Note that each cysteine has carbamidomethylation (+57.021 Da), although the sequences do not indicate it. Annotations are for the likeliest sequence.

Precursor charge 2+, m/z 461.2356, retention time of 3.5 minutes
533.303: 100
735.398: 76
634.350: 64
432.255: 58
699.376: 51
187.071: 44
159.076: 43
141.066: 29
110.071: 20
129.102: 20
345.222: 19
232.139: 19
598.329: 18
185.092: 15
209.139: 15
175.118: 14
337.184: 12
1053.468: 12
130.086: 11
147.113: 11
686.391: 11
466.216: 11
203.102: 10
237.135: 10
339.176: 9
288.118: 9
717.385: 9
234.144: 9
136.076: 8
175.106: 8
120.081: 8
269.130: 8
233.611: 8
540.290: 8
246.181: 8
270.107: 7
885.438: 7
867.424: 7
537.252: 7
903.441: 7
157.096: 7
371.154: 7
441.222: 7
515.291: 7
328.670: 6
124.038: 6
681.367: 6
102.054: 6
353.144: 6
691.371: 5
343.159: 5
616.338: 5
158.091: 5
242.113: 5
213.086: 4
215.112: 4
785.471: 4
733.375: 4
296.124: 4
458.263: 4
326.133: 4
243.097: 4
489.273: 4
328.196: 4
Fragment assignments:
ion	m/z
y1	175.12
y2	232.14
y3	345.22
y4	432.26
y5	533.30
y6	634.35
y7	735.40
b2	187.07
b3	288.12
y1-NH3	158.09
y2-NH3	215.11
y3-NH3	328.20
y5-H2O	515.29
y6-H2O	616.34
y7-H2O	717.39
b3-H2O	270.11
b4-H2O	371.15
a2	159.08
internal TT-CO	175.11
internal TT-H2O	185.09
internal TT	203.10
imm. E	102.05
Interpretation: GETTTSIGR
P(correct): 99%
Mass error: +0.4 ppm
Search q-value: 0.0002

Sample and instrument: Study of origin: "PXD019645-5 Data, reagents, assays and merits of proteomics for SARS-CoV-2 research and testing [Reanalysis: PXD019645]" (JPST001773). Protein cleavage by trypsin. These spectra were measured on Orbitrap Fusion Lumos.